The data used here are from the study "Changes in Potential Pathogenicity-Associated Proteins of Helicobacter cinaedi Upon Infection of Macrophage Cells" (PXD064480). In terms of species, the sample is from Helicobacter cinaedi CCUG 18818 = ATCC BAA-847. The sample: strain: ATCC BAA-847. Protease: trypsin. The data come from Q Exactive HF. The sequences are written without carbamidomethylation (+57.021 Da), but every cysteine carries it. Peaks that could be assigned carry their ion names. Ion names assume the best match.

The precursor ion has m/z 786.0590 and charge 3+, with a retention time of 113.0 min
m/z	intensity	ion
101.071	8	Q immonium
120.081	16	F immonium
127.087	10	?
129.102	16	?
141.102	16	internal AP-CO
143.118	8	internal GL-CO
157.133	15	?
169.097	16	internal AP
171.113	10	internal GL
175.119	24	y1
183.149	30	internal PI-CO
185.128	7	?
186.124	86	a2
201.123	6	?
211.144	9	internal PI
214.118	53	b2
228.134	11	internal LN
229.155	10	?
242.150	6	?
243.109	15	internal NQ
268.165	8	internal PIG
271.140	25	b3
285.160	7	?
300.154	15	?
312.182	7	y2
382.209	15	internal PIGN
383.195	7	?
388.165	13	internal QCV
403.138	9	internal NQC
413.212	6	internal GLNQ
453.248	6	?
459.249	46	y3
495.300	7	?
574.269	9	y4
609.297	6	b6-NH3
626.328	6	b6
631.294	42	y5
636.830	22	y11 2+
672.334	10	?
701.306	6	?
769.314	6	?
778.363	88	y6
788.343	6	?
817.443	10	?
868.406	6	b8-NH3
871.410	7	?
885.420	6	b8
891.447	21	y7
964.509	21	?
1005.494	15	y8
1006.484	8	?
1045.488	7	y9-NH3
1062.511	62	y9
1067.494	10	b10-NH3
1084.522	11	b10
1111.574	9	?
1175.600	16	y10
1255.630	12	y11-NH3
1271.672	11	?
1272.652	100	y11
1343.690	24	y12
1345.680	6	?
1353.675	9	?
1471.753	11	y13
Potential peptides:
1. NVGLNQCVQAPIGNIFGDFHR (confident, 99%)
Error: +0.4 ppm
Intensity explained: 80%
Bonds covered: 16 of 20
Precursor neutral mass: 2355.155 Da
Order not shown by the fragments: N1-V2, L4-Q6, C7-V8